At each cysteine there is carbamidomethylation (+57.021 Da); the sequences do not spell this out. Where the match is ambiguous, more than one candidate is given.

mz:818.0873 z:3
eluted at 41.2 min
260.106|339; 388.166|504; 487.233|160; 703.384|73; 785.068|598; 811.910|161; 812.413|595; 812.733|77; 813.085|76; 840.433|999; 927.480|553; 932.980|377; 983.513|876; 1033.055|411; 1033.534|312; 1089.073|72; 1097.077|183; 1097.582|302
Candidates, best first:
#1 VCQVTGKGPVTGNNISHANNKTR [90%]
Calculated monoisotopic mass: 2451.2401 Da
Error: -0.0 ppm
Explained intensity: 92%
Backbone bonds with an ion: 9 of 22
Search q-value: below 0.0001
Protein: Large ribosomal subunit protein bL28 (rpmB, Q88C99)
Residues: 4-26
Taxon: Pseudomonas putida
Precursor neutral mass: 2451.240 Da
Order taken from the database: G6-G8, V10-S16, A18-R23
Peak labels:
260.106 → b2
388.166 → b3
487.233 → b4
703.384 → y6
785.068 → y22^3+
811.910 → y15^2+
812.413 → p-17^3+
840.433 → y7
927.480 → b9
932.980 → y18^2+
983.513 → y19^2+
1033.055 → y20^2+
1097.077 → y21^2+
1097.582 → y21^2+ isotope

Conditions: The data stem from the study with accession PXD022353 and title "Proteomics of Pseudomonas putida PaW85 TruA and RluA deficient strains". This one is from Pseudomonas putida KT2440. Recorded for this sample: strain: PaW85 (KT2440 isogenic); material: whole cells; genotype: truA deletion; medium: M9 glucose + casamino acids; time: mid-log phase. Protease for the digest: trypsin. Recorded on LTQ Orbitrap XL.